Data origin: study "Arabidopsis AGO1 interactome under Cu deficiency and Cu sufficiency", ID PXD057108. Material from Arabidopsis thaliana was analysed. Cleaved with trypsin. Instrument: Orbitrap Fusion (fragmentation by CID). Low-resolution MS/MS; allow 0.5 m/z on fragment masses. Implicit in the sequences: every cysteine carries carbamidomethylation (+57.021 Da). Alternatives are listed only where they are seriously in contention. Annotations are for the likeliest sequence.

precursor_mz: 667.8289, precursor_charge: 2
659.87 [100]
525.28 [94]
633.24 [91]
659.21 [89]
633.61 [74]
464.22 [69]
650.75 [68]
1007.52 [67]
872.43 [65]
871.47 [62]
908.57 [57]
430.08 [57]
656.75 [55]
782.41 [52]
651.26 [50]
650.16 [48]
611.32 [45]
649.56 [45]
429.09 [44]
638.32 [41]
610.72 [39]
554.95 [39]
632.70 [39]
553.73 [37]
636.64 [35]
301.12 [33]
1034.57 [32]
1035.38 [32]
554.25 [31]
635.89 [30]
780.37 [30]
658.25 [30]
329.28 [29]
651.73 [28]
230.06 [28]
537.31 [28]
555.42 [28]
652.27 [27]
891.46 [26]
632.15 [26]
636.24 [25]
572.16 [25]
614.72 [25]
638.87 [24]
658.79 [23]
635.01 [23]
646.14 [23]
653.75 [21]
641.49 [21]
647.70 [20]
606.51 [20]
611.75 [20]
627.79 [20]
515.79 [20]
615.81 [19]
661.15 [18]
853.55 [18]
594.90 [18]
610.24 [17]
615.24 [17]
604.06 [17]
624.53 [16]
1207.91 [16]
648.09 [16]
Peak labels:
871.47	y8
1034.57	y9 +Y
301.12	b2 +YH
464.22	b3 +Y
853.55	y8-H2O
659.21	prec-H2O^2
Leading candidate: YHYPVIDGSQR [0.90]
Modifications: none
Intensity explained: 13%
Cleavages seen: 2 of 10
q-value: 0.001
Neutral mass: 1333.643 Da